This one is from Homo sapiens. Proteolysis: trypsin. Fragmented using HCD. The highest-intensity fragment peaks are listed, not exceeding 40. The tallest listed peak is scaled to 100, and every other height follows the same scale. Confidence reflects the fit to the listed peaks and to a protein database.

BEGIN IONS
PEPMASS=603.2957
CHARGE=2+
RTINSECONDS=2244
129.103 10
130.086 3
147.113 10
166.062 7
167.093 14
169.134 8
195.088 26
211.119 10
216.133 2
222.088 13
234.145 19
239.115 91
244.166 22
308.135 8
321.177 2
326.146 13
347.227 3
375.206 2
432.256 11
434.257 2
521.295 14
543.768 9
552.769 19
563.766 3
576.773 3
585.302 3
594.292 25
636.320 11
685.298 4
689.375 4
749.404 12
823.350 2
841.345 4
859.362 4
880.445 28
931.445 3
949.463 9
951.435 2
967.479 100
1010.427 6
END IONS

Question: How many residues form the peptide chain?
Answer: 11 residues in total.

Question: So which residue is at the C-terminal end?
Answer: Lysine, symbol K.

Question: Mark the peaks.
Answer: {"147.113": "y1", "234.145": "y2", "347.227": "y3", "434.257": "y4", "521.295": "y5", "636.320": "y6", "749.404": "y7", "375.206": "y7++", "880.445": "y8", "967.479": "y9", "552.769": "y10++", "239.115": "b2", "326.146": "b3", "685.298": "b6", "859.362": "b8", "129.103": "y1-H2O", "130.086": "y1-NH3", "216.133": "y2-H2O", "949.463": "y9-H2O", "543.768": "y10-H2O++", "308.135": "b3-H2O", "841.345": "b8-H2O", "211.119": "a2", "594.292": "p-H2O++"}

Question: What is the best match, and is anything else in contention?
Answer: THSMIDSSLSK
ID confidence: 99%